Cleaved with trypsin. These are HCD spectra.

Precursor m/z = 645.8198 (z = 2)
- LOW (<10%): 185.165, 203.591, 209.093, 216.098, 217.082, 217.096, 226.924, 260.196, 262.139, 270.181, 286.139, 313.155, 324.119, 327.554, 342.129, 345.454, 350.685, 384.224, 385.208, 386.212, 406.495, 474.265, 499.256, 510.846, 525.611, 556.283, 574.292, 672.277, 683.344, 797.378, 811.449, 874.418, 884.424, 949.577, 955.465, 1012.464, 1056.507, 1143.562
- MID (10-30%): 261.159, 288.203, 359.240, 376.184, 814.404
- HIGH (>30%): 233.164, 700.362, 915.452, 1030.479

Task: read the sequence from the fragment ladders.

The precursor has m/z 645.8198 and charge 2+, which gives a neutral mass of 1289.625 Da.

y ladder from the C-terminus, baseline water + proton = 19.018:
y2 288.203: +269.185 = a gap, perhaps L/I + R
y3 359.240: +71.037 = A
y4 474.265: +115.025 = D
y6 700.362: +226.097 = a gap, perhaps E + P
y7 814.404: +114.042 = N
y8 915.452: +101.048 = T
y9 1030.479: +115.027 = D
y10 1143.562: +113.083 = L/I
MH+ exceeds the last y ion by 147.07, corresponding to F

b series, N-terminal end first, starting from the mass of a proton (1.007):
b2 261.159: +260.152 = a gap, perhaps F + L/I
b3 376.184: +115.025 = D

That gives FLDTN[gap 226.097]DA[gap 269.185]; these steps do not settle the rest. Mass does not tell L from I, so L stands for either.

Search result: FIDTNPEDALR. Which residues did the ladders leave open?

PE weighs 226.095, for the gap of 226.097.
LR weighs 269.185, for the gap of 269.185.
The peptide's calculated mass is 1289.625 Da.

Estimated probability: 0.99
Marked peaks: 216.098 -> internal TN, 217.082 -> internal DT, 233.164 -> a2, 261.159 -> b2, 288.203 -> y2, 324.119 -> internal PED-H2O, 342.129 -> internal PED, 350.685 -> y6++, 359.240 -> y3, 376.184 -> b3, 474.265 -> y4, 700.362 -> y6, 797.378 -> y7-NH3, 814.404 -> y7, 915.452 -> y8, 1012.464 -> y9-H2O, 1030.479 -> y9, 1143.562 -> y10